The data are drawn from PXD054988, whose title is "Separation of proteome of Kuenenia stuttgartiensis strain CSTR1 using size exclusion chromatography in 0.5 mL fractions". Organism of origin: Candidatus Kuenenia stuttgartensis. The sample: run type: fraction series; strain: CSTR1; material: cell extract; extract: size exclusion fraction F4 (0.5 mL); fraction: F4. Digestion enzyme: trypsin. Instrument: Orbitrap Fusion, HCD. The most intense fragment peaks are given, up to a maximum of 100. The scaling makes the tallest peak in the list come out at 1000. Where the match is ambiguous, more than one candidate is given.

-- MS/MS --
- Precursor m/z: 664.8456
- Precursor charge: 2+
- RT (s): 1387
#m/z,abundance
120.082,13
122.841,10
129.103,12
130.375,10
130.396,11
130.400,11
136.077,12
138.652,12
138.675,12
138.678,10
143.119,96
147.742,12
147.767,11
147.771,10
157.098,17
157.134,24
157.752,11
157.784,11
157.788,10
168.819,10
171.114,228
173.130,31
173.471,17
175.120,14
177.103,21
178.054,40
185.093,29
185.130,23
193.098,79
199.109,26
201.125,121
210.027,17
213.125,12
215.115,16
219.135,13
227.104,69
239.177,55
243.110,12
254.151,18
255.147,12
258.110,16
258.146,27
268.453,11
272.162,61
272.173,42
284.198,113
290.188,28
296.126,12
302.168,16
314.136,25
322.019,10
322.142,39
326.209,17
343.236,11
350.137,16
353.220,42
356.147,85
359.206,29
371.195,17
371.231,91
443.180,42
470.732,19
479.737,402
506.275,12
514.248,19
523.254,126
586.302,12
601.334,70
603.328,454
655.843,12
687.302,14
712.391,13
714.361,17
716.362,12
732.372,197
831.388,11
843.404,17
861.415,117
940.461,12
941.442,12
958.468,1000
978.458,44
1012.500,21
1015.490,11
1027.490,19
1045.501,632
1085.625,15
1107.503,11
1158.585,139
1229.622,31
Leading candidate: VAISPEEPFSPR
ID confidence: secure
Chemical formula: C60H93N15O19 | Calculated monoisotopic mass: 1327.6772 Da | Precursor error: -0.4 ppm | Backbone bonds with an ion: 11 of 11 | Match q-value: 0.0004 | Species: Kuenenia stuttgartiensis | Neutral mass: 1327.677 Da | Residues the ladder does not order: none
Peak annotations:
F immonium: 120.082
a2+: 143.119
internal SP-CO: 157.098
internal AI-CO: 157.134
b2+: 171.114
internal IS-CO: 173.130
y1+: 175.120
internal SP: 185.093
internal AI: 185.130
internal PE-CO: 199.109
internal IS: 201.125
internal PE: 227.104
internal AIS-H2O: 254.151
y2-NH3+: 255.147
internal AIS: 272.162
y2+: 272.173
b3+: 284.198
internal SPE-H2O: 296.126
internal SPE: 314.136
a4+: 343.236
b4-H2O+: 353.220
internal PEE: 356.147
y3+: 359.206
b4+: 371.231
internal SPEE: 443.180
y8-H2O++: 470.732
y8++: 479.737
y4+: 506.275
y9-H2O++: 514.248
y9++: 523.254
y5-NH3+: 586.302
y5+: 603.328
p-H2O++: 655.843
internal PEEPFS: 687.302
y6-H2O+: 714.361
y6+: 732.372
y7-H2O+: 843.404
y7+: 861.415
y8-H2O+: 940.461
y8-NH3+: 941.442
y8+: 958.468
y9-H2O+: 1027.490
y9+: 1045.501
y10+: 1158.585
y11+: 1229.622